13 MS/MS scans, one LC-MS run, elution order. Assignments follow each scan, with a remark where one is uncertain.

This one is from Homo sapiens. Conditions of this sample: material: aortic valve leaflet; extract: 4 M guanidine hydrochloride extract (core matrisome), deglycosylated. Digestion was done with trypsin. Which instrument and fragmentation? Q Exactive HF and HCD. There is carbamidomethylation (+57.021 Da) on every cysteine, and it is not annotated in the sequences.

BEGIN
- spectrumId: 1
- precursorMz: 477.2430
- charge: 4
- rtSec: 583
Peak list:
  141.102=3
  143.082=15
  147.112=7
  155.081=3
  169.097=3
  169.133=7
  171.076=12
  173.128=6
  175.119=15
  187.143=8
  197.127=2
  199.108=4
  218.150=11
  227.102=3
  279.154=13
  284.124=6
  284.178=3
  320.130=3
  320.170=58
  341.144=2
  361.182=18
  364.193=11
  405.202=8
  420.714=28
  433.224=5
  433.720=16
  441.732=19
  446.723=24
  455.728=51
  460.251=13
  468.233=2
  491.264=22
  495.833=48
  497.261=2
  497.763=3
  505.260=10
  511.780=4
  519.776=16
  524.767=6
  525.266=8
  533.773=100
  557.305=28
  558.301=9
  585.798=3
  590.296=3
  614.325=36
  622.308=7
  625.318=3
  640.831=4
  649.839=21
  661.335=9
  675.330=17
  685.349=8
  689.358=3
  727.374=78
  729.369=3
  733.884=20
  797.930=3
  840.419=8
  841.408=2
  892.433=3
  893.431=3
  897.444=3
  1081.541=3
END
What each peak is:
* 175.119 = y_1+
* 361.182 = y_3+
* 460.251 = y_4+
* 557.305 = y_5+
* 279.154 = y_5++
* 614.325 = y_6+
* 727.374 = y_7+
* 364.193 = y_7++
* 840.419 = y_8+
* 420.714 = y_8++
* 897.444 = y_9+
* 320.170 = b_6++
* 405.202 = b_8++
* 455.728 = b_9++
* 505.260 = b_10++
* 533.773 = b_11++
* 590.296 = b_12++
* 675.330 = b_14++
* 625.318 = y_13-H2O++
* 622.308 = b_6-NH3+
* 892.433 = b_9-H2O+
* 893.431 = b_9-NH3+
* 446.723 = b_9-H2O++
* 524.767 = b_11-H2O++
* 143.082 = int P[+15.9949]G-CO
* 155.081 = int GP
* 169.133 = int PV-CO
* 171.076 = int P[+15.9949]G
* 197.127 = int PV
* 199.108 = int P[+15.9949]P[+15.9949]-CO
* 227.102 = int P[+15.9949]P[+15.9949]
* 284.124 = int GP[+15.9949]P[+15.9949]
* 341.144 = int GP[+15.9949]P[+15.9949]G
* 525.266 = b_11-H2O++ M+1
Likeliest peptide: RGPRGDP[+15.9949]GTVGP[+15.9949]P[+15.9949]GPVGER
Confidence in the match: 0.70
Competing matches: none of these (prob. 0.30)

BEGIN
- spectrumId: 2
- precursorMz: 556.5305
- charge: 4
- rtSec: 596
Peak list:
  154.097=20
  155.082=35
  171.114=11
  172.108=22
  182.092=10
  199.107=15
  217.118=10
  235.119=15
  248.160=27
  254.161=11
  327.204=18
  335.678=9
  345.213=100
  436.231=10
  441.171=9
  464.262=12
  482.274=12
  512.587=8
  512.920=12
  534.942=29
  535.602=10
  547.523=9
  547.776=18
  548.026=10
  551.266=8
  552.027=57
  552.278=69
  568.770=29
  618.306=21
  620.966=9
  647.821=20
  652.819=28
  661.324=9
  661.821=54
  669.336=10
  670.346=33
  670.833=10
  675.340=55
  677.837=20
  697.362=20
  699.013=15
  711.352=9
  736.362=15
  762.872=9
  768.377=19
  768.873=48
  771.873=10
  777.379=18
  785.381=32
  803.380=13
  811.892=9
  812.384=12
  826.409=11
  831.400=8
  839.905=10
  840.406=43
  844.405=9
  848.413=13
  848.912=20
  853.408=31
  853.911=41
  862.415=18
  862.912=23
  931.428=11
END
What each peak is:
* 248.160 = y_2+
* 345.213 = y_3+
* 482.274 = y_4+
* 670.346 = y_6+
* 335.678 = y_6++
* 785.381 = y_7+
* 669.336 = b_13++
* 327.204 = y_3-H2O+
* 464.262 = y_4-H2O+
* 182.092 = b_2-H2O+
* 436.231 = b_4-NH3+
* 862.415 = b_9-H2O+
* 172.108 = a_2+
* 441.171 = int DSTH
Likeliest peptide: QAPRPSGADRN[+0.9840]VSVDSTHPTK with an M+2 precursor
Confidence in the match: 0.85
Competing matches: none of these (prob. 0.15)
PTMs: deamidation on N11
Formula: C91H149N31O34
Bond coverage: 6 of 20
Residues whose order the peaks leave open: Q1-S13, S16-T17, T20-K21

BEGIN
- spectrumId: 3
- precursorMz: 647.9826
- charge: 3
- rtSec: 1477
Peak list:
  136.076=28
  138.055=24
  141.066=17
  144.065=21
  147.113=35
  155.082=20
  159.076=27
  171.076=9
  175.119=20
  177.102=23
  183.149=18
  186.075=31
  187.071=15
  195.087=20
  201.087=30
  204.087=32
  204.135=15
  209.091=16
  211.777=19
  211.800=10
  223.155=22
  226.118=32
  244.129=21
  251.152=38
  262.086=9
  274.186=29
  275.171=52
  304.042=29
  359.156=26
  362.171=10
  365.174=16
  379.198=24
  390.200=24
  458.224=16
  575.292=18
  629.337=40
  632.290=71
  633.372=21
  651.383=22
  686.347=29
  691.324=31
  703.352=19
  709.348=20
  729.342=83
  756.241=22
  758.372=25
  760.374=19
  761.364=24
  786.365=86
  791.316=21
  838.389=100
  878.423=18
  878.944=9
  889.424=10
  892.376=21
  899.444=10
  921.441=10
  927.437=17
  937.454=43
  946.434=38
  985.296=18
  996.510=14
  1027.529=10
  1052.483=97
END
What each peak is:
* 147.113 = y_1+
* 204.135 = y_2+
* 632.290 = y_6+
* 729.342 = y_7+
* 365.174 = y_7++
* 786.365 = y_8+
* 899.444 = y_9+
* 996.510 = y_10+
* 878.423 = y_18++
* 187.071 = b_2+
* 761.364 = b_8+
* 889.424 = b_9+
* 946.434 = b_10+
* 703.352 = b_15-H2O++
* 159.076 = a_2+
* 575.292 = int P[+15.9949]GPHGI
Likeliest peptide: GEP[+15.9949]GPHGIQGPIGPP[+15.9949]GEEGK
Confidence in the match: 0.70
Competing matches: none of these (prob. 0.30)

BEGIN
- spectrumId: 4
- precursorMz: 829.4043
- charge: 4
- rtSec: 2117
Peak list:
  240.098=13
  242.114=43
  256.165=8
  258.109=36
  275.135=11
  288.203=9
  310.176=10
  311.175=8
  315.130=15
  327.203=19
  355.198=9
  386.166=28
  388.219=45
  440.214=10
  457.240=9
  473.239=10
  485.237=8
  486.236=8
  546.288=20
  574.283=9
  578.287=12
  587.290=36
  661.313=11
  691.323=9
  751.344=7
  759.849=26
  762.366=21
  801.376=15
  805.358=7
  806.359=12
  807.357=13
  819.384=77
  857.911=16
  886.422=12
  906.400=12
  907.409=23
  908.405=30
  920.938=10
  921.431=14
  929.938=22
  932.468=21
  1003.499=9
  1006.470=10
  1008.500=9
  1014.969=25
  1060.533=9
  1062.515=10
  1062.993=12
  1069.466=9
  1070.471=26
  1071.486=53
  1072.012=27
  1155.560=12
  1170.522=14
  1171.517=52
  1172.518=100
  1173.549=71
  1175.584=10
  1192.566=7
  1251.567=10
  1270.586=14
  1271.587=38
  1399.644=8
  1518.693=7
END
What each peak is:
* 388.219 = y_4+
* 546.288 = y_6+
* 661.313 = y_7+
* 762.366 = y_8+
* 819.384 = y_9+
* 932.468 = y_10+
* 1003.499 = y_11+
* 1060.533 = y_12+
* 587.290 = y_13++
* 751.344 = b_8+
* 1251.567 = b_13+
* 1518.693 = b_16+
* 759.849 = b_16++
* 857.911 = b_18++
* 886.422 = b_19++
* 929.938 = b_20++
* 1014.969 = b_22++
* 801.376 = y_9-H2O+
* 1155.560 = y_13-H2O+
* 578.287 = y_13-H2O++
* 920.938 = b_20-H2O++
* 921.431 = b_20-NH3++
* 1062.515 = b_23-H2O++
* 1062.993 = b_23-NH3++
* 240.098 = int GSP[+15.9949]-H2O
* 242.114 = int P[+15.9949]GA
* 258.109 = int GSP[+15.9949]
* 315.130 = int GSP[+15.9949]G
* 355.198 = int LP[+15.9949]GA
Likeliest peptide: GPEGPQGQRGETGPP[+15.9949]GPVGSP[+15.9949]GLP[+15.9949]GAIGTDGTP[+15.9949]GAK
Confidence in the match: 0.35
Competing matches: none of these (prob. 0.65)

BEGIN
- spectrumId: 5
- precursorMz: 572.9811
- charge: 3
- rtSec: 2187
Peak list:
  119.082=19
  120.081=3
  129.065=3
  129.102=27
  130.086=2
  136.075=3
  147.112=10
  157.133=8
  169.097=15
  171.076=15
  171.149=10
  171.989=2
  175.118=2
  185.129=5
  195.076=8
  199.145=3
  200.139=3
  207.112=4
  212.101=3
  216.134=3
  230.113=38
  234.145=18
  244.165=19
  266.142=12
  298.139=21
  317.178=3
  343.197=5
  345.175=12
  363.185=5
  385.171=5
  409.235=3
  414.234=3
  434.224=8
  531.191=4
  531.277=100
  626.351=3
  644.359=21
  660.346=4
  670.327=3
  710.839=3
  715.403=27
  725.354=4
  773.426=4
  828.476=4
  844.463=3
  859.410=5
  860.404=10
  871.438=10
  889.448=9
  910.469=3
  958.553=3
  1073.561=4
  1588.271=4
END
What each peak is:
* 147.112 = y_1+
* 234.145 = y_2+
* 363.185 = y_3+
* 434.224 = y_4+
* 531.277 = y_5+
* 266.142 = y_5++
* 644.359 = y_6+
* 715.403 = y_7+
* 828.476 = y_8+
* 230.113 = b_2+
* 343.197 = b_3+
* 414.234 = b_4+
* 129.102 = y_1-H2O+
* 130.086 = y_1-NH3+
* 216.134 = y_2-H2O+
* 345.175 = y_3-H2O+
* 626.351 = y_6-H2O+
* 212.101 = b_2-H2O+
* 157.133 = int LA-CO
* 169.097 = int PA
* 185.129 = int LA
* 200.139 = int AK
* 298.139 = int PAE
* 385.171 = int PAES
Likeliest peptide: TQLAKN[+0.9840]ETLALPAESK with an M+2 precursor
Confidence in the match: 0.85
Competing matches: none of these (prob. 0.15)
PTMs: deamidation on N6
Formula: C74H127N19O27
Bond coverage: 11 of 15
Residues whose order the peaks leave open: T1-Q2, K5-T8

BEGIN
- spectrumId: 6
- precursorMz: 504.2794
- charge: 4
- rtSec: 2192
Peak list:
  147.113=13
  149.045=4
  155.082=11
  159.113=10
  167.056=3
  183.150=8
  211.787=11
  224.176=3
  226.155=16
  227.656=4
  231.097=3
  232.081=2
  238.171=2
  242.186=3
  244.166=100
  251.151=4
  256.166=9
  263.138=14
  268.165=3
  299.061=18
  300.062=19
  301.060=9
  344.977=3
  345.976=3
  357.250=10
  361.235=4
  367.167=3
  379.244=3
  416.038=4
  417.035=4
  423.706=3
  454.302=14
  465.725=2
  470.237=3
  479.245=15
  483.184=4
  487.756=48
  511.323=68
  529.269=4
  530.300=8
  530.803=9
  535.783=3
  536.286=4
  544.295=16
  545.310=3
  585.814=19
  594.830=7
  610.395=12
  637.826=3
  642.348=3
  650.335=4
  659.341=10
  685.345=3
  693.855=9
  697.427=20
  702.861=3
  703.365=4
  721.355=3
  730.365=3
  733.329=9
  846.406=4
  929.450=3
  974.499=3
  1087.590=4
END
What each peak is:
* 147.113 = y_1+
* 244.166 = y_2+
* 357.250 = y_3+
* 454.302 = y_4+
* 227.656 = y_4++
* 511.323 = y_5+
* 256.166 = y_5++
* 610.395 = y_6+
* 697.427 = y_7+
* 703.365 = y_13++
* 242.186 = b_2+
* 379.244 = b_3+
* 226.155 = y_2-H2O+
* 224.176 = b_2-H2O+
* 361.235 = b_3-H2O+
* 155.082 = int GP
* 231.097 = int TE
* 251.151 = int LH
* 268.165 = int GPL
Likeliest peptide: KLHIN[+0.9840]HNNLTESVGPLPK with an M+2 precursor
Confidence in the match: 0.35
Competing matches: KLHINHNN[+0.9840]LTESVGPLPK with an M+2 precursor (prob. 0.30); KLHINHN[+0.9840]NLTESVGPLPK with an M+2 precursor (prob. 0.25)

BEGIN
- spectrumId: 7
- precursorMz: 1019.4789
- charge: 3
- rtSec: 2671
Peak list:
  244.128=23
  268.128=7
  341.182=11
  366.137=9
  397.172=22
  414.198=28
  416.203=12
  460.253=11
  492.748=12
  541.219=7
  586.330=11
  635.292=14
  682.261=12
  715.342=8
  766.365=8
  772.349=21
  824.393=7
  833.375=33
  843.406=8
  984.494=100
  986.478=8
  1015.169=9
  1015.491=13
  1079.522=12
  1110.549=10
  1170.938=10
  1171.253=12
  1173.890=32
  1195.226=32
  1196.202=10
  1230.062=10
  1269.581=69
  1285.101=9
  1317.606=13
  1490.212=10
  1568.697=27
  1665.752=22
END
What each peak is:
* 586.330 = y_6+
* 984.494 = y_10+
* 492.748 = y_10++
* 1269.581 = y_13+
* 635.292 = y_13++
* 1568.697 = y_16+
* 1665.752 = y_17+
* 833.375 = y_17++
* 1079.522 = b_12+
* 1230.062 = y_27-NH3++
* 1317.606 = b_15-NH3+
* 268.128 = int GPP[+15.9949]
* 397.172 = int PP[+15.9949]GE
Likeliest peptide: GPQGLQGQQGGAGPTGPP[+15.9949]GEP[+15.9949]GDP[+15.9949]GPMGPIGSR
Confidence in the match: 0.35
Competing matches: none of these (prob. 0.65)

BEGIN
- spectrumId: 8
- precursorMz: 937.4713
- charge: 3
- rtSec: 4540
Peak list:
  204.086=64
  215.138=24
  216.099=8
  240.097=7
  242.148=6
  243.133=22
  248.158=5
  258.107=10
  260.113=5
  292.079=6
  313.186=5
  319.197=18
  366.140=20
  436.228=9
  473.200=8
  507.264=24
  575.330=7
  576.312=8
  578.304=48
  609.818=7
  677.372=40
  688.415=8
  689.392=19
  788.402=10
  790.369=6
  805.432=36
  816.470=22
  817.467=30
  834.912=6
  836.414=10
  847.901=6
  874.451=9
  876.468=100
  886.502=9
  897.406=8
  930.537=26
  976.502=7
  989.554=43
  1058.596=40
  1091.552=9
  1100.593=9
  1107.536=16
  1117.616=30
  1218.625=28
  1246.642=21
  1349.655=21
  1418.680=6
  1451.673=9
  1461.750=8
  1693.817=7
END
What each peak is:
* 248.158 = y_2+
* 319.197 = y_3+
* 874.451 = y_9+
* 243.133 = b_2+
* 576.312 = b_5+
* 689.392 = b_6+
* 817.467 = b_7+
* 930.537 = b_8+
* 1058.596 = b_9+
* 1218.625 = b_10+
* 609.818 = b_10++
* 1349.655 = b_11+
* 1693.817 = b_14+
* 1418.680 = b_12-H2O+
* 215.138 = a_2+
* 242.148 = int VAA
* 258.107 = int AAN[+0.9840]
* 313.186 = int QLA
* 473.200 = int SQEQ
* 575.330 = int PVHLQ
* 688.415 = int PVHLQL
Likeliest peptide: LEPVHLQLQCMSQEQLAQVAAN[+0.9840]ATK with an M+2 precursor
Confidence in the match: 0.70
Competing matches: LEPVHLQLQCMSQEQLAQ[+0.9840]VAANATK with an M+2 precursor (prob. 0.15); none of these (prob. 0.15)

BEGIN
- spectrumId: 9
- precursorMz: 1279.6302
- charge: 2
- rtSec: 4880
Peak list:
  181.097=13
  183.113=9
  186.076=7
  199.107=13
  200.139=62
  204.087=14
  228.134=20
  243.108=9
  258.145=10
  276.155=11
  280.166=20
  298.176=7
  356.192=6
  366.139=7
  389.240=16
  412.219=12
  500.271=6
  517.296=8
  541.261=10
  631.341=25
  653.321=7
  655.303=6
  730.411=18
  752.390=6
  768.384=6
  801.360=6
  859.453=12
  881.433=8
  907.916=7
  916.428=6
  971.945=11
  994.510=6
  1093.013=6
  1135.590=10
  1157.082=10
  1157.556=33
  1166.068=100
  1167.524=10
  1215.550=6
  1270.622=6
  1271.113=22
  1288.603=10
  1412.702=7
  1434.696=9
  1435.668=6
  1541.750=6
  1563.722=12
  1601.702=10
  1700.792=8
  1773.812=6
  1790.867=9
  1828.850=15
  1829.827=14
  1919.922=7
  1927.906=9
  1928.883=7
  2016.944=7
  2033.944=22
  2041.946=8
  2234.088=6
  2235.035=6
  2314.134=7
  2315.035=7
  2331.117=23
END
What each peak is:
* 276.155 = y_2+
* 389.240 = y_3+
* 517.296 = y_4+
* 631.341 = y_5+
* 730.411 = y_6+
* 859.453 = y_7+
* 1135.590 = y_9+
* 1412.702 = y_11+
* 1563.722 = y_12+
* 1790.867 = y_14+
* 1919.922 = y_15+
* 2033.944 = y_16+
* 2234.088 = y_18+
* 2331.117 = y_19+
* 1166.068 = y_19++
* 228.134 = b_2+
* 768.384 = b_7+
* 1828.850 = b_15+
* 1927.906 = b_16+
* 2041.946 = b_17+
* 258.145 = y_2-H2O+
* 500.271 = y_4-NH3+
* 1773.812 = y_14-NH3+
* 2016.944 = y_16-NH3+
* 1157.556 = y_19-NH3++
* 200.139 = a_2+
* 1270.622 = parent-H2O++
* 1271.113 = parent-NH3++
* 181.097 = int PT-H2O
* 199.107 = int PT
* 243.108 = int NQ
* 280.166 = int PTV-H2O
* 298.176 = int PTV
* 356.192 = int NQL
* 412.219 = int PTVN
* 541.261 = int PTVNE
* 655.303 = int PTVNEN
Likeliest peptide: NIPTVNENLENYYLEVNQLEK + a sodium ion in place of a proton (+21.982 Da) (site open)
Confidence in the match: 0.90

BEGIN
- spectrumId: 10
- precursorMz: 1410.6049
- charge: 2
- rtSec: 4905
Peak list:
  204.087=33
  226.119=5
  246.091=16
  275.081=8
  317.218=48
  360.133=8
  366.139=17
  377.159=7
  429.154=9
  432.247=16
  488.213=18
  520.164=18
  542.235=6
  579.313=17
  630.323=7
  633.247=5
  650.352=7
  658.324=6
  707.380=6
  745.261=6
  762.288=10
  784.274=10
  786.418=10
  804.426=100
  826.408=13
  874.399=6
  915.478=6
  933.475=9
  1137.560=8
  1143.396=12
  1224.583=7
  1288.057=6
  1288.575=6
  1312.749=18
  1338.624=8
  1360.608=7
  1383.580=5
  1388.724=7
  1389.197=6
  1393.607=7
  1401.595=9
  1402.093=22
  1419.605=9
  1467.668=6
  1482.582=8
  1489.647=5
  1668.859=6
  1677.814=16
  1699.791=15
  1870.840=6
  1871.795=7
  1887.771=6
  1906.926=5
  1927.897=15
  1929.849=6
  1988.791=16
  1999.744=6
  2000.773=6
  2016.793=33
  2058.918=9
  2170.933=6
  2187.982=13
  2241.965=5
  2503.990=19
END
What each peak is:
* 317.218 = y_3+
* 432.247 = y_4+
* 579.313 = y_5+
* 650.352 = y_6+
* 707.380 = y_7+
* 804.426 = y_8+
* 933.475 = y_9+
* 1137.560 = y_11+
* 1224.583 = y_12+
* 1338.624 = y_13+
* 1489.647 = y_14+
* 1699.791 = y_16+
* 1870.840 = y_18+
* 1927.897 = y_19+
* 2058.918 = y_20+
* 2187.982 = y_21+
* 1288.057 = y_24++
* 246.091 = b_2+
* 360.133 = b_3+
* 520.164 = b_4+
* 633.247 = b_5+
* 762.288 = b_6+
* 1482.582 = b_13+
* 1887.771 = b_17+
* 2016.793 = b_18+
* 2503.990 = b_23+
* 786.418 = y_8-H2O+
* 2170.933 = y_21-NH3+
* 745.261 = b_6-NH3+
* 1999.744 = b_18-NH3+
* 1988.791 = a_18+
* 1401.595 = parent-H2O++
* 1402.093 = parent-NH3++
* 226.119 = int PGA
* 275.081 = int NC
* 488.213 = int PGAFD
Likeliest peptide: NMNCIEMGGNPLENSGFEPGAFDGLK and a sodium ion in place of a proton (+21.982 Da), position not fixed by the fragments
Confidence in the match: 0.90

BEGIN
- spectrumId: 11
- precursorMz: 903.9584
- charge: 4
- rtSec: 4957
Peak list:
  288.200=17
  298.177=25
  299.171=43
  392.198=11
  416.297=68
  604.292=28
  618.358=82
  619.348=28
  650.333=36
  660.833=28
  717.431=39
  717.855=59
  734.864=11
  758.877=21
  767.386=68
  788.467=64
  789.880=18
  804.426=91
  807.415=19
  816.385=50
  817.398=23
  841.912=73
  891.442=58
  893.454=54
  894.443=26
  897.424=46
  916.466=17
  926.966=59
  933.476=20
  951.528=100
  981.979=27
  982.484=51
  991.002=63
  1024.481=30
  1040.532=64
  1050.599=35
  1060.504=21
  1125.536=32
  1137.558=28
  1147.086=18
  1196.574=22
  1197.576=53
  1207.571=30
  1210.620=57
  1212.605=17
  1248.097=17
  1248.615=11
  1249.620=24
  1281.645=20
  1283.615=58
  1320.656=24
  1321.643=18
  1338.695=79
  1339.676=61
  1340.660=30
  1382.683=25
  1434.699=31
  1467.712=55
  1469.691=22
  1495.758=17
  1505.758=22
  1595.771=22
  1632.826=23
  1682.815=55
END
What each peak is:
* 416.297 = y_3+
* 618.358 = y_5+
* 717.431 = y_6+
* 788.467 = y_7+
* 951.528 = y_8+
* 1050.599 = y_9+
* 1210.620 = y_10+
* 1281.645 = y_11+
* 1338.695 = y_12+
* 1467.712 = y_13+
* 1595.771 = y_14+
* 1682.815 = y_15+
* 841.912 = y_15++
* 891.442 = y_16++
* 926.966 = y_17++
* 991.002 = y_18++
* 1040.532 = y_19++
* 1147.086 = y_21++
* 1320.656 = y_12-H2O+
* 1321.643 = y_12-NH3+
* 660.833 = y_12-H2O++
* 789.880 = y_14-NH3++
* 981.979 = y_18-H2O++
* 982.484 = y_18-NH3++
* 807.415 = b_14-NH3++
* 299.171 = int VQA
* 392.198 = int PFF
Likeliest peptide: GQN[+0.9840]QTQRPFFLNVVQAVSQEGACVYAVSDLRK with an M+2 precursor
Confidence in the match: 0.40
Competing matches: GQ[+0.9840]NQTQRPFFLNVVQAVSQEGACVYAVSDLRK with an M+2 precursor (prob. 0.10); GQNQTQ[+0.9840]RPFFLNVVQAVSQEGACVYAVSDLRK with an M+2 precursor (prob. 0.10); GQNQTQRPFFLNVVQAVSQEGACVYAVSDLRK with an M+3 precursor (prob. 0.10); none of these (prob. 0.30)
A deamidated peptide is hard to tell from a heavier isotope of the unmodified one.

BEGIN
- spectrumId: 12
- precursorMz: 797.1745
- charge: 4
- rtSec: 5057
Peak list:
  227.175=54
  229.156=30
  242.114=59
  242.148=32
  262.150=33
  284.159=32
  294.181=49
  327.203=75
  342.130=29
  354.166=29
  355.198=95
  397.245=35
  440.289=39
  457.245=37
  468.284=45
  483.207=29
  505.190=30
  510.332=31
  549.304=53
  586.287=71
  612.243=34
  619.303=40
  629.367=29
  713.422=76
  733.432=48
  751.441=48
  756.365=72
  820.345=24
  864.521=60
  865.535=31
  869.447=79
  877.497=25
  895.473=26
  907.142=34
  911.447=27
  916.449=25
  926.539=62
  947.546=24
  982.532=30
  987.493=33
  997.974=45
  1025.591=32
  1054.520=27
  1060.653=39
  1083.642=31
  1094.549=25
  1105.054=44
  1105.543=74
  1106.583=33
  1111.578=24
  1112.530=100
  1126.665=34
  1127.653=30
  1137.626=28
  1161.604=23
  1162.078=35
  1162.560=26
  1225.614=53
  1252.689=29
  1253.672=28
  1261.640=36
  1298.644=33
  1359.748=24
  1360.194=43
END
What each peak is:
* 294.181 = y_2+
* 457.245 = y_3+
* 586.287 = y_4+
* 911.447 = y_7+
* 1112.530 = y_9+
* 1225.614 = y_10+
* 916.449 = y_15++
* 997.974 = y_16++
* 1054.520 = y_17++
* 1105.054 = y_18++
* 1161.604 = y_19++
* 1261.640 = y_21++
* 355.198 = b_4+
* 468.284 = b_5+
* 751.441 = b_8+
* 864.521 = b_9+
* 733.432 = b_8-H2O+
* 1060.653 = b_11-H2O+
* 327.203 = a_4+
* 440.289 = a_5+
* 242.114 = int PSG
* 284.159 = int PVS
* 342.130 = int PDE
* 397.245 = int LPVS
* 505.190 = int PDEY
* 510.332 = int PVSLL
Likeliest peptide: LPSGLPVSLLTLYLDNNKISNIPDEYFK and a sodium ion in place of a proton (+21.982 Da), position not fixed by the fragments
Confidence in the match: 0.90

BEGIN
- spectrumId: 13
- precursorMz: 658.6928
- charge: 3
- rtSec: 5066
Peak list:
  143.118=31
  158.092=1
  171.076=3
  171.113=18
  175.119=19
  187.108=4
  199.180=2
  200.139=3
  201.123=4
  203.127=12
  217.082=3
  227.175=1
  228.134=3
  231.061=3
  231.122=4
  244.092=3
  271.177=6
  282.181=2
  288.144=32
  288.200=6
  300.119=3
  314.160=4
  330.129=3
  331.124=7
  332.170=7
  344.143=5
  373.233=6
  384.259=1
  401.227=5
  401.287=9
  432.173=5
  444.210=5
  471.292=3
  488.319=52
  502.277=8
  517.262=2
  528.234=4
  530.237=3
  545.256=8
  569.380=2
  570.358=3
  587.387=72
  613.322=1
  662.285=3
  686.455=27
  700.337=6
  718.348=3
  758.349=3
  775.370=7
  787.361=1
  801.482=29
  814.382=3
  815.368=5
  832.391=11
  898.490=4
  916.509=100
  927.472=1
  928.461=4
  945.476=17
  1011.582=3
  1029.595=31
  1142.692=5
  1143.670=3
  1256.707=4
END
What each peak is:
* 175.119 = y_1+
* 288.200 = y_2+
* 401.287 = y_3+
* 488.319 = y_4+
* 587.387 = y_5+
* 686.455 = y_6+
* 801.482 = y_7+
* 916.509 = y_8+
* 1029.595 = y_9+
* 171.113 = b_2+
* 158.092 = y_1-NH3+
* 271.177 = y_2-NH3+
* 384.259 = y_3-NH3+
* 471.292 = y_4-NH3+
* 569.380 = y_5-H2O+
* 570.358 = y_5-NH3+
* 898.490 = y_8-H2O+
* 1011.582 = y_9-H2O+
* 143.118 = a_2+
* 187.108 = int VS
* 199.180 = int LI-CO
* 200.139 = int NL-CO
* 201.123 = int SL
* 217.082 = int SE
* 227.175 = int LI
* 228.134 = int NL
* 231.061 = int DD
* 244.092 = int EN
* 330.129 = int DDV
* 331.124 = int SEN
* 344.143 = int IDD
* 432.173 = int TSEN
* 444.210 = int SENL
Likeliest peptide: AVN[+0.9840]ITSENLIDDVVSLIR with an M+2 precursor
Confidence in the match: 0.75
Competing matches: AVNITSEN[+0.9840]LIDDVVSLIR with an M+2 precursor (prob. 0.15)